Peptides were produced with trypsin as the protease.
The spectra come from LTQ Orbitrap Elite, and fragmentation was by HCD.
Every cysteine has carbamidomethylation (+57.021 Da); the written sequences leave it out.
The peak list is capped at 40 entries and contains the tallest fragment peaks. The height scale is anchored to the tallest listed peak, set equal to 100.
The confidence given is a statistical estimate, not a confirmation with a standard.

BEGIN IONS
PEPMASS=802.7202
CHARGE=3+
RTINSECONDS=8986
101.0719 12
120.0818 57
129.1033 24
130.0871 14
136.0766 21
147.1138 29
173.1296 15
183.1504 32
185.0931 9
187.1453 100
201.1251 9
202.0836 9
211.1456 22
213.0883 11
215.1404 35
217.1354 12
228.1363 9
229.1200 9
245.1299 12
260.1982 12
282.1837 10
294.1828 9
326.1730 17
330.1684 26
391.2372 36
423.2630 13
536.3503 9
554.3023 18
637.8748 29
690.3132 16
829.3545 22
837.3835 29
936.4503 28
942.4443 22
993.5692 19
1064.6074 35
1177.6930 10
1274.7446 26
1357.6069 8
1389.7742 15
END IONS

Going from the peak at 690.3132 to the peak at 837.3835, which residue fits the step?
The match is phenylalanine (F): gap 147.0703, residue mass 147.0684.

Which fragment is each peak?
y1 = 147.1138 | y2 = 294.1828 | y3 = 391.2372 | y4 = 554.3023 | y6 = 829.3545 | y7 = 942.4443 | y11 = 1357.6069 | b6 = 690.3132 | b7 = 837.3835 | b8 = 936.4503 | y1-H2O = 129.1033 | y1-NH3 = 130.0871 | immonium F = 120.0818 | immonium Y = 136.0766

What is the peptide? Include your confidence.
KDDSPFFVLNSDVICDYPFK
Confidence: 99%
Probably co-isolated: TLDPLANTLELYIK [z=2] - b2 = 215.1404 | y2 = 260.1982 | b3 = 330.1684 | y3 = 423.2630 | y4 = 536.3503 | y8 = 993.5692 | y9 = 1064.6074 | y10 = 1177.6930 | y11 = 1274.7446 | y12 = 1389.7742